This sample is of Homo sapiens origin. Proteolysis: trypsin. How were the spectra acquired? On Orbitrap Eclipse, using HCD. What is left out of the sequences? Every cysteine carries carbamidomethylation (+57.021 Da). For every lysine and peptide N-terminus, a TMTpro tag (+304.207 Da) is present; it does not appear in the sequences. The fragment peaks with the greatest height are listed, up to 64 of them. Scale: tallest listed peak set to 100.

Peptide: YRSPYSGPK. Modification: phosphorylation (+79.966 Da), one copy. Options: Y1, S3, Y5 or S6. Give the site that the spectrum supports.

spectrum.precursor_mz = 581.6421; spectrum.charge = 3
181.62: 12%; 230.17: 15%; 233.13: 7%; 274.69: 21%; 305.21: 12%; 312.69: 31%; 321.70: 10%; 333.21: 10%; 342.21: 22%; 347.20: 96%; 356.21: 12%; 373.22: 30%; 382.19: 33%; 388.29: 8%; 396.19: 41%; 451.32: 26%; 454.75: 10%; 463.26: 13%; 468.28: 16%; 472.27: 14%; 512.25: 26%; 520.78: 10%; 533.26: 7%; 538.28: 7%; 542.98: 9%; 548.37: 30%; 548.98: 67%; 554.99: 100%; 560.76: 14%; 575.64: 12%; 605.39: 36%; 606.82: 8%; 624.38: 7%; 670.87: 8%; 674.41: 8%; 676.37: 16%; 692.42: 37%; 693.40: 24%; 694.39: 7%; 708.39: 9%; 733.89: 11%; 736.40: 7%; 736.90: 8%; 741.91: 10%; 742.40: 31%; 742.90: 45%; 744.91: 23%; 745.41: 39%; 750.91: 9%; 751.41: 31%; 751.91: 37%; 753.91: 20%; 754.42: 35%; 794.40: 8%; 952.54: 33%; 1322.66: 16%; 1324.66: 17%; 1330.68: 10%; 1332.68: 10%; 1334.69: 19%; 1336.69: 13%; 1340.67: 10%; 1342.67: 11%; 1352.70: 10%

A fit to b2(2+) at 312.69, b1 at 468.28 and b2 at 624.38 is obtained with S3 and not with Y1. A modification at S3 accounts for b3(2+) at 396.19 and y6 at 952.54, whereas one at Y5 does not. Looking at b3(2+) at 396.19, y4 at 692.42 and y6 at 952.54, the match is with S3, not with S6. The modified site is S3, giving YRS[Phospho]PYSGPK.

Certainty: confident, 99%
Fragment ions:
  347.20 b3-98(2+)
  548.98 precursor-98(3+)
  396.19 b3(2+)
  692.42 y4
  605.39 y3
  952.54 y6
  312.69 b2(2+)
  548.37 y2
  451.32 y1
  693.40 b3-98
  274.69 y2(2+)
  468.28 b1
  560.76 b6-18(2+)
  575.64 precursor-18(3+)
  305.21 cleaved tag
  520.78 b6-98(2+)
  674.41 y4-18
  624.38 b2